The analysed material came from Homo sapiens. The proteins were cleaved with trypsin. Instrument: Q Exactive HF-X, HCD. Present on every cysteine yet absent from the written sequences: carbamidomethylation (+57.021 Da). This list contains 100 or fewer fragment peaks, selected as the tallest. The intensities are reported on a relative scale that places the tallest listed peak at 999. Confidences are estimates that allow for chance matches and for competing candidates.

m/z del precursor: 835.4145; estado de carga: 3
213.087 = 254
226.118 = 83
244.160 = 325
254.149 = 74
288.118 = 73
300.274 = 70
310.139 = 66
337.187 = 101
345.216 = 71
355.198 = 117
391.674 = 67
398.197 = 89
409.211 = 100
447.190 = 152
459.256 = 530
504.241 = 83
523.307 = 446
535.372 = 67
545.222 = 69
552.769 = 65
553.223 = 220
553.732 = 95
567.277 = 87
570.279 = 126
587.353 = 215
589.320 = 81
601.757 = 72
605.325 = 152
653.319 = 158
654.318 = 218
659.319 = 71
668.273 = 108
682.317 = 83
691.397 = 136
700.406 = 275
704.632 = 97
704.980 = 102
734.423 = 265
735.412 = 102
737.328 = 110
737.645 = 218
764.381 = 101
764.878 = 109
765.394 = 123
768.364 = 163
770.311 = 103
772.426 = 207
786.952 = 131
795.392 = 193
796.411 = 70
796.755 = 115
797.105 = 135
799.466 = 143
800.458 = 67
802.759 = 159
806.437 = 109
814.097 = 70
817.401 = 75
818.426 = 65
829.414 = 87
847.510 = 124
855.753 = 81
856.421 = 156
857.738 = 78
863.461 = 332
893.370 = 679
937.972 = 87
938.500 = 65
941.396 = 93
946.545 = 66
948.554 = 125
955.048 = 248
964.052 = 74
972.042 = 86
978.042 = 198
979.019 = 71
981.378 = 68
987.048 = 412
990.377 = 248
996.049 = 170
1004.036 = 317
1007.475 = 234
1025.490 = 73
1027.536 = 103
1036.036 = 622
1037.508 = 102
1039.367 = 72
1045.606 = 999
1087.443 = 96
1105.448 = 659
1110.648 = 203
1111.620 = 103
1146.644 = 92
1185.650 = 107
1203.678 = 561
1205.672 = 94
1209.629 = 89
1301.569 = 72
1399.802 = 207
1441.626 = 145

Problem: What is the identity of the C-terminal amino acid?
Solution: The residue is lysine (K).

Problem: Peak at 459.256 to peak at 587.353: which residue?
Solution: gap=128.097; residue=lysine (K); residue mass=128.095

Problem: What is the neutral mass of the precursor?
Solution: First m/z − 1.00728, then × 3: 2503.222 Da.

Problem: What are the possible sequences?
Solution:
  IACRS(ph)PQPDPVGTPTIFKPQSK (confident)

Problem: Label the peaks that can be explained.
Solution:
- 213.09: int. PD
- 226.12: int. PQ
- 254.15: int. PVG
- 310.14: int. PDP
- 355.20: int. PVGT
- 398.20: b7-H3PO4++
- 409.21: int. PDPV
- 447.19: b7++
- 459.26: y4
- 504.24: b9-H3PO4++
- 523.31: y9++
- 552.77: b10-H3PO4++
- 553.22: b9++
- 567.28: int. PDPVGT
- 570.28: b5-H3PO4
- 587.35: y5
- 601.76: b10++
- 691.40: y13-H2O++
- 700.41: y13++
- 734.42: y6
- 795.39: b7-H3PO4
- 802.76: precursor-H3PO4+++
- 806.44: y15++
- 829.41: precursor-H2O+++
- 847.51: y7
- 893.37: b7
- 948.55: y8
- 1007.48: b9-H3PO4
- 1045.61: y9
- 1087.44: b9-H2O
- 1105.45: b9
- 1146.64: y10
- 1185.65: y11-H2O
- 1203.68: y11
- 1301.57: b11
- 1399.80: y13
- 1441.63: b13-H2O

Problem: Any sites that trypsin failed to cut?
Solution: 1; cleavage was missed after R4.

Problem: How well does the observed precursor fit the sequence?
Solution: Calc. m/z 835.4171, error -3.1 ppm.